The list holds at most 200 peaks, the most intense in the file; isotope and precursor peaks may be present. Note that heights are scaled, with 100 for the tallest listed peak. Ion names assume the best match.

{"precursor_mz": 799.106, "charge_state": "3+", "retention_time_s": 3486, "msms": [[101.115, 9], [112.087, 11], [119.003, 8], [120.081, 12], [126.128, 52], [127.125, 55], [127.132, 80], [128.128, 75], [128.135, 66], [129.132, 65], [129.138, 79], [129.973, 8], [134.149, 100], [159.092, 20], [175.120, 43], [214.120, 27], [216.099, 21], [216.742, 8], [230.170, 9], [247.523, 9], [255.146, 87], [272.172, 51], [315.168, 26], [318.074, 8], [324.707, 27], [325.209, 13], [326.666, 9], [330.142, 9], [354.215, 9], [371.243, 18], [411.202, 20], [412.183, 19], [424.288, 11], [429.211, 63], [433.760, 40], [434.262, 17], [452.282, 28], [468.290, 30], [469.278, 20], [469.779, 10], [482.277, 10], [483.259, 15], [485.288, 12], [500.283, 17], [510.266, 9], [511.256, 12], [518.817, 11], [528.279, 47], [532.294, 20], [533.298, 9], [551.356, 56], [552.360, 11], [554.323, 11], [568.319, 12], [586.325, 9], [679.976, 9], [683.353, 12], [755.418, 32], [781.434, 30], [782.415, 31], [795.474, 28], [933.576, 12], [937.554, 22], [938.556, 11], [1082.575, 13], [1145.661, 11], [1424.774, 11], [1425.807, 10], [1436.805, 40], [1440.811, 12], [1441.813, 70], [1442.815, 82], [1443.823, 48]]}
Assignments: immonium R-NH3 (112.087); immonium F (120.081); reporter (126.128); reporter (127.125); reporter (127.132); reporter (128.128); reporter (128.135); reporter (129.132); reporter (129.138); reporter (134.149); y1 (175.120); y3-CH4SO (371.243); a1 (424.288); b1 (452.282); y4 (532.294); y4 13C (533.298); b2 (551.356); b2 13C (552.360); b4 (795.474); b6 (937.554); b6 13C (938.556)
Ranked matches: {"[+304.2071]-FVPFAAVAAANC[+57.0215]INIPLM[+15.9949]R": "90%"}
Cleavages seen: 6 of 18
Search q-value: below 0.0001
Stretches of unproven order: P3-F4, V7-I15, P16-M18

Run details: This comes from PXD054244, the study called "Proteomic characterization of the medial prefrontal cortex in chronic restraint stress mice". Taxonomy: Mus musculus. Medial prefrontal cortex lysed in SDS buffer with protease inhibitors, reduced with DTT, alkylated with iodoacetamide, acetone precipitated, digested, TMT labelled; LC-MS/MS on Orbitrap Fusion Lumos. Sample details: material: medial prefrontal cortex. Protein digestion was performed with trypsin. Acquisition instrument: Orbitrap Fusion Lumos.